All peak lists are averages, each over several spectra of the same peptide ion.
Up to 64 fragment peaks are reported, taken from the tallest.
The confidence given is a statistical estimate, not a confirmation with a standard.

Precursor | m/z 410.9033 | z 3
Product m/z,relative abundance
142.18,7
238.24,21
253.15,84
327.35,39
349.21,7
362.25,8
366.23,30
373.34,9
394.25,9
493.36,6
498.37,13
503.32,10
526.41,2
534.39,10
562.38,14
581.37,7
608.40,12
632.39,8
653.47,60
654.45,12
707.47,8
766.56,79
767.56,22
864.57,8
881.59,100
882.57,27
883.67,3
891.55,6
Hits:
- IVHDLHELVR (0.90)
Modifications: none
Calculated mass: 1229.6881 Da
Share of listed intensity explained: 60%
Backbone bonds with an ion: 4 of 9
Order not shown by the fragments: V2-H3, H6-R10
Peak labels:
y5++	327.35
b6-H2O++	349.21
y9+++	373.34
y4-H2O	498.37
y5	653.47
y5 13C	654.45
y6	766.56
y6 13C	767.56
y7-NH3	864.57
y7	881.59
y7 13C	882.57

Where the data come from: Sample: Zea mays. Fragmentation type: HCD. Expect fragment mass errors of up to 0.5 m/z.